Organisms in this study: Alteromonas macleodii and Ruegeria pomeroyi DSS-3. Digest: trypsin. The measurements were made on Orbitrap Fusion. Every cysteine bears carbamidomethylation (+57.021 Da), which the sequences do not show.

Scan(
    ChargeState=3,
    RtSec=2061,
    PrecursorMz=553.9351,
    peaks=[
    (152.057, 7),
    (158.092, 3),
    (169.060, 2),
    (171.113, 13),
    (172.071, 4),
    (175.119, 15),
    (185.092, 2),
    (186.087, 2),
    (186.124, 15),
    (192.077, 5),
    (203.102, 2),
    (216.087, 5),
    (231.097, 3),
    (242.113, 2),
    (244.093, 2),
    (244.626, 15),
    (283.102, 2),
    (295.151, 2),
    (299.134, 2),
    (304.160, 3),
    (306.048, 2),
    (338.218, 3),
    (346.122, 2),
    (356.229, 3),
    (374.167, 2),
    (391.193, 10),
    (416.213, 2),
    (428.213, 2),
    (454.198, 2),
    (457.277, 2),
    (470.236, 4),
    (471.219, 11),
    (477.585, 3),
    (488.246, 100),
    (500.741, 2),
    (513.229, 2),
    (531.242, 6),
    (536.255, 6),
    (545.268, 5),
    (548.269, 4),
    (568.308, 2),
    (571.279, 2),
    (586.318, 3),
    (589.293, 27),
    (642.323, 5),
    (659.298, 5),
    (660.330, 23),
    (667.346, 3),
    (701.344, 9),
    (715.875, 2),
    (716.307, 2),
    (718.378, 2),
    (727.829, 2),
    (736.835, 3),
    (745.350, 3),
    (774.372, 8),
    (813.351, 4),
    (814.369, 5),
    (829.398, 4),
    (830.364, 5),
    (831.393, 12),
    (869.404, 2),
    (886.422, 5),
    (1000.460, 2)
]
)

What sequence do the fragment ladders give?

The precursor sits at m/z 553.9351 with charge 3+, so the neutral mass is 1658.783 Da.

y-ion series, C-terminus onward, starting at 19.018 (water plus a proton):
y1 175.119: +156.101 = R
y2 304.160: +129.041 = E
y3 391.193: +87.033 = S
y4 488.246: +97.053 = P
y5 589.293: +101.047 = T
y6 660.330: +71.037 = A
y7 774.372: +114.042 = N
y8 831.393: +57.021 = G
Last y -> MH+ (whole peptide): 828.40 = an unread stretch

From a start of one proton (1.007), the b ions read from the N-terminal end:
b2 171.113: +170.106 = a gap consistent with A + V, or G + L/I
b4 356.229: +185.116 = a gap consistent with G + K
b5 457.277: +101.048 = T
b6 586.318: +129.041 = E
b7 701.344: +115.026 = D
b8 829.398: +128.054 = Q
b9 886.422: +57.024 = G
b10 1000.460: +114.038 = N

Together the steps give {170.106}{185.116}TEDQGNATPSER, with each open stretch written as its mass.

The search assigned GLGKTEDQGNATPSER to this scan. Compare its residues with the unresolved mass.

- GL: calculated 170.106, observed 170.106
- GK: calculated 185.116, observed 185.116
Total: 1658.786 Da calculated, 1658.783 Da from the precursor.

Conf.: confident
Fragment matches: 158.092 = y_1-NH3 | 171.113 = b_2 | 172.071 = internal GN | 175.119 = y_1 | 185.092 = internal PS | 186.087 = internal QG | 186.124 = internal GK | 203.102 = internal TE-CO | 231.097 = internal TE | 244.093 = internal DQ | 244.626 = y_4 2+ | 295.151 = y_5 2+ | 304.160 = y_2 | 338.218 = b_4-H2O | 346.122 = internal TED | 356.229 = b_4 | 374.167 = y_3-NH3 | 391.193 = y_3 | 416.213 = internal GKTE | 457.277 = b_5 | 470.236 = y_4-H2O | 471.219 = y_4-NH3 | 488.246 = y_4 | 500.741 = b_10 2+ | 536.255 = b_11 2+ | 568.308 = b_6-H2O | 571.279 = y_5-H2O | 586.318 = b_6 | 589.293 = y_5 | 642.323 = y_6-H2O | 660.330 = y_6 | 701.344 = b_7 | 736.835 = y_14-NH3 2+ | 745.350 = y_14 2+ | 774.372 = y_7 | 814.369 = y_8-NH3 | 829.398 = b_8 | 831.393 = y_8 | 869.404 = b_9-NH3 | 886.422 = b_9 | 1000.460 = b_10